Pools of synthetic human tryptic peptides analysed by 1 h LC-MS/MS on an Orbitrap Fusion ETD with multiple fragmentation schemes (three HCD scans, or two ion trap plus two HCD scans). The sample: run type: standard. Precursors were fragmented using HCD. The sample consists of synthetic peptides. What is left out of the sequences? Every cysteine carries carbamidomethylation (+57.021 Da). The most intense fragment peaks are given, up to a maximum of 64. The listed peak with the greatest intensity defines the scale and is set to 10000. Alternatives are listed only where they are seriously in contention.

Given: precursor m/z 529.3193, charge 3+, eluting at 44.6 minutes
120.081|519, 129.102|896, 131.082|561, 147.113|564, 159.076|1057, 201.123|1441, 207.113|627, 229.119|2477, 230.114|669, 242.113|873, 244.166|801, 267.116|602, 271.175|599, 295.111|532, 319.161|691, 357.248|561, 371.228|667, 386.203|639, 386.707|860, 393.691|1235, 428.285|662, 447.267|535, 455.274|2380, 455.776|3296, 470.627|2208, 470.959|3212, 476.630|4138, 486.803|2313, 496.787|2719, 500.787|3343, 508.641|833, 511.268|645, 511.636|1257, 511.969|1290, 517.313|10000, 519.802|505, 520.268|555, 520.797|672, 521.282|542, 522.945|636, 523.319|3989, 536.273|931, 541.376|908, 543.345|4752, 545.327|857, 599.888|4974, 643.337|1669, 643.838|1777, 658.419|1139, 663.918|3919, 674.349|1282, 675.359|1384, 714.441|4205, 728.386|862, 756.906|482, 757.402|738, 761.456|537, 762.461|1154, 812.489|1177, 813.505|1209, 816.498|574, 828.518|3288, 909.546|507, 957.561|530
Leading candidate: GTTQLLRFQLAPIK
Assignment confidence: high
Elemental formula: C73H124N20O19; Theoretical neutral mass: 1584.9352 Da; Precursor mass error: +0.6 ppm; Bonds covered: 10 of 13; Neutral mass: 1584.936 Da; Residues the ladder does not order: G1-T2, F8-Q9, P12-I13
Peak annotations:
120.081|519 (imm. F), 129.102|896 (y1-H2O), 131.082|561 (a2), 147.113|564 (y1), 159.076|1057 (b2), 201.123|1441 (?), 207.113|627 (?), 229.119|2477 (?), 230.114|669 (?), 242.113|873 (b3-H2O), 244.166|801 (?), 267.116|602 (?), 271.175|599 (?), 295.111|532 (?), 319.161|691 (?), 357.248|561 (y3), 371.228|667 (?), 386.203|639 (?), 386.707|860 (?), 393.691|1235 (?), 428.285|662 (y4), 447.267|535 (?), 455.274|2380 (?), 455.776|3296 (?), 470.627|2208 (?), 470.959|3212 (?), 476.630|4138 (y12^3+), 486.803|2313 (y8^2+), 496.787|2719 (?), 500.787|3343 (?), 508.641|833 (?), 511.268|645 (?), 511.636|1257 (?), 511.969|1290 (?), 517.313|10000 (?), 519.802|505 (?), 520.268|555 (?), 520.797|672 (?), 521.282|542 (?), 522.945|636 (?), 523.319|3989 (precursor-H2O^3+), 536.273|931 (?), 541.376|908 (y5), 543.345|4752 (y9^2+), 545.327|857 (?), 599.888|4974 (y10^2+), 643.337|1669 (?), 643.838|1777 (?), 658.419|1139 (?), 663.918|3919 (y11^2+), 674.349|1282 (?), 675.359|1384 (?), 714.441|4205 (y12^2+), 728.386|862 (?), 756.906|482 (?), 757.402|738 (?), 761.456|537 (?), 762.461|1154 (?), 812.489|1177 (?), 813.505|1209 (?), 816.498|574 (y7), 828.518|3288 (?), 909.546|507 (?), 957.561|530 (?)